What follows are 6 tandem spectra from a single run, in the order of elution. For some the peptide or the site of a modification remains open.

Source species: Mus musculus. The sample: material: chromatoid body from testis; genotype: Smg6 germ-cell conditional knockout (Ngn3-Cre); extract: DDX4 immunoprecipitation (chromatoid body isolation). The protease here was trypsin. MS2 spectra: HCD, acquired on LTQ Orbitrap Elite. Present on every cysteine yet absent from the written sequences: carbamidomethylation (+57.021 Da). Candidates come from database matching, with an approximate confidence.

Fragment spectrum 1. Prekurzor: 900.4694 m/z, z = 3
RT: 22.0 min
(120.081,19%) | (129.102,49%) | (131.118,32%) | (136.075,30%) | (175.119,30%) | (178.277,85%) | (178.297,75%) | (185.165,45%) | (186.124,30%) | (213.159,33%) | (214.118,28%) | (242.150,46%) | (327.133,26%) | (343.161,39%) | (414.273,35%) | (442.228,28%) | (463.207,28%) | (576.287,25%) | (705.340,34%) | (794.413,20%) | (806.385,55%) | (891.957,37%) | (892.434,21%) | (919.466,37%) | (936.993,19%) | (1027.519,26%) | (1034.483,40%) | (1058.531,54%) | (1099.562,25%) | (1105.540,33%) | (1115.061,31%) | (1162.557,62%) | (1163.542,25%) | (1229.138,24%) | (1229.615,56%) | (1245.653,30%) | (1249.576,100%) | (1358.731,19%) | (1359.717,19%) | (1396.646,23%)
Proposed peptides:
#1 LQTQLN[+0.9840]ELQAQLSQKEQAAEHYK 10%
#2 LQTQLNELQ[+0.9840]AQLSQKEQAAEHYK 5%
#3 LQTQLNELQAQLSQ[+0.9840]KEQAAEHYK 5%
#4 LQTQLNELQAQ[+0.9840]LSQKEQAAEHYK 5%
Fragment matches for the leading candidate: y19++ 1115.061; y21++ 1229.615; b2 242.150; y1-H2O 129.102; imm Y 136.075

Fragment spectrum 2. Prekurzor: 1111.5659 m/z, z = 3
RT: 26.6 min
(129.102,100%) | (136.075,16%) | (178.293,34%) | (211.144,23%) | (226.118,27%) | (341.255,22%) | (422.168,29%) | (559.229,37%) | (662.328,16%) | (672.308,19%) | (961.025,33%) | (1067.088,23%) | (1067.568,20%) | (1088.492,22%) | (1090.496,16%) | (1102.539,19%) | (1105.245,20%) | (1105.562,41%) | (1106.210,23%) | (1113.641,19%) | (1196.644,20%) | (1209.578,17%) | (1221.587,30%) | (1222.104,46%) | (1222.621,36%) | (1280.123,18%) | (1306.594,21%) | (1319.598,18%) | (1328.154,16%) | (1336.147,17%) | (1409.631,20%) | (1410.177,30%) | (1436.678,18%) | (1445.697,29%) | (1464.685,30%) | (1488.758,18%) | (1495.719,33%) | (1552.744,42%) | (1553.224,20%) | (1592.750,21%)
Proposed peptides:
#1 KVITAFNDGLNHLDSLKGTFASLSELHCDK picked at isotope +2 80%
#2 KVITAFNDGLN[+0.9840]HLDSLKGTFASLSELHCDK picked at isotope +1 5%
The extra dalton could be deamidation or an isotope peak.
Fragment matches for the leading candidate: y3 422.168; y4 559.229; y5 672.308; y9 1088.492; y11 1306.594; y13 1464.685; y14 1592.750; y22++ 1221.587; y24++ 1336.147; y27++ 1495.719; b3 341.255; y1-H2O 129.102; y26-NH3++ 1436.678; b2-NH3 211.144

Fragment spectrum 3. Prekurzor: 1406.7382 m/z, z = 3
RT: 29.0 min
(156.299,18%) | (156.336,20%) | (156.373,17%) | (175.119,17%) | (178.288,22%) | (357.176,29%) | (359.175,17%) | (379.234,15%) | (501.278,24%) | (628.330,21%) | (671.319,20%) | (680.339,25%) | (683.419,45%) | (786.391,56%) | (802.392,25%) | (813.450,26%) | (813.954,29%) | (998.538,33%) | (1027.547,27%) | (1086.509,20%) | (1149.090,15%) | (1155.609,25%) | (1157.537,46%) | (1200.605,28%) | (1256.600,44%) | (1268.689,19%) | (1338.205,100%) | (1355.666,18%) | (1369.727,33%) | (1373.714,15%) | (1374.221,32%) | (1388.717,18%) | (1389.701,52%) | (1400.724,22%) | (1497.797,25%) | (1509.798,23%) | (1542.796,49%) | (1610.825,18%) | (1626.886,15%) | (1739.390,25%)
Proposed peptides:
#1 INELTGIKESDTGLAPPALWDLAADKQ[+0.9840]TLQSEQPLQVAR 15%
#2 INELTGIKESDTGLAPPALWDLAADKQTLQSEQPLQVAR picked at isotope +1 15%
The extra dalton could be deamidation or an isotope peak.
Fragment matches for the leading candidate: y1 175.119; y6 683.419; y9 1027.547; y10 1155.609; y11 1268.689; y12 1369.727; y14 1626.886; y25++ 1374.221; y28++ 1509.798; y30++ 1610.825; y32++ 1739.390; b3 357.176; b6 628.330; b9 998.538; b11 1200.605; b15 1542.796; prec-H2O+++ 1400.724; internal LAPP 379.234; internal PPALWD 680.339

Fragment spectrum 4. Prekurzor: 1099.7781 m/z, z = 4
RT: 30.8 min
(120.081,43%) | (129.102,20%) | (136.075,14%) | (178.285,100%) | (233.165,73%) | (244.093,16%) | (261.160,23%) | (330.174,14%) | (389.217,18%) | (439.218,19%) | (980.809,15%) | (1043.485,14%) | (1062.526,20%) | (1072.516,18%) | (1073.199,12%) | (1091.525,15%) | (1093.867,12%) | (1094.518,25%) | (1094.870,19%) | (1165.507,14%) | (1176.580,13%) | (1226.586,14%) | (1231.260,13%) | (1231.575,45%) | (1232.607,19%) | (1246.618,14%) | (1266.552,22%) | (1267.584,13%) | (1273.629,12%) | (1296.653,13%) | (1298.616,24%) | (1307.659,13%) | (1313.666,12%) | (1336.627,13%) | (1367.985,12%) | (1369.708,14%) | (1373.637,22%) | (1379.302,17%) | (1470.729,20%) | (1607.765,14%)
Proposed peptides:
#1 FIQDSIFGLCPHMTEDNKDLIQGKDLLTAYYDVDYEK picked at isotope +1 60%
Fragment matches: y3 439.218; y9 1165.507; y10 1266.552; y13 1607.765; y31+++ 1231.260; b2 261.160; b3 389.217; y1-H2O 129.102; a2 233.165; imm F 120.081; imm Y 136.075

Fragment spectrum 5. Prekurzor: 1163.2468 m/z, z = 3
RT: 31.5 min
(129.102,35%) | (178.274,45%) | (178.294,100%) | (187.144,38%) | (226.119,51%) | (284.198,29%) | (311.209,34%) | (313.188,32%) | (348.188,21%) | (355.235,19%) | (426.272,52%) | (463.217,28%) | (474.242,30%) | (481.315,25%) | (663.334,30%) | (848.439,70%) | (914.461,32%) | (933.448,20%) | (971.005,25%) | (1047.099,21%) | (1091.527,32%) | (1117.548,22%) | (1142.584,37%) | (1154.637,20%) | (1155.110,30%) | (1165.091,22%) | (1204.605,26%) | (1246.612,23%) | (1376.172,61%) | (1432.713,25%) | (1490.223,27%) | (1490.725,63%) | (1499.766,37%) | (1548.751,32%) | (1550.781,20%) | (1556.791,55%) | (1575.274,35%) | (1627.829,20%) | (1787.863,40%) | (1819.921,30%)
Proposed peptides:
#1 GPAIGIDLGTTYSCVGVFQHGKVEIIAN[+0.9840]DQGNR 20%
#2 GPAIGIDLGTTYSCVGVFQ[+0.9840]HGKVEIIANDQGNR 20%
Positional isomers that this scan does not fully resolve.
Fragment matches for the leading candidate: y4 474.242; y21++ 1165.091; y25++ 1376.172; y26++ 1432.713; y27++ 1490.223; y29++ 1575.274; b3 226.119; b13 1246.612; y27++ isotope 1490.725

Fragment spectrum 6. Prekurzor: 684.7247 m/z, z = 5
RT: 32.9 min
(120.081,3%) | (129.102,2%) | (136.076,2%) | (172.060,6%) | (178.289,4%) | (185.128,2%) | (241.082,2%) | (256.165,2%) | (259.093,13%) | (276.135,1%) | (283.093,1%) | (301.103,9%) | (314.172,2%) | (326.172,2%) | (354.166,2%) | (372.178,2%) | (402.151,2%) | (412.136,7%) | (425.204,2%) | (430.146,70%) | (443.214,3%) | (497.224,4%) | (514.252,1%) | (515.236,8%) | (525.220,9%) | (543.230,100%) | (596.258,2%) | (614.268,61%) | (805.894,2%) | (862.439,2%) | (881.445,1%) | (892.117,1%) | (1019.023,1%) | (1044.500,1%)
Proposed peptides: none found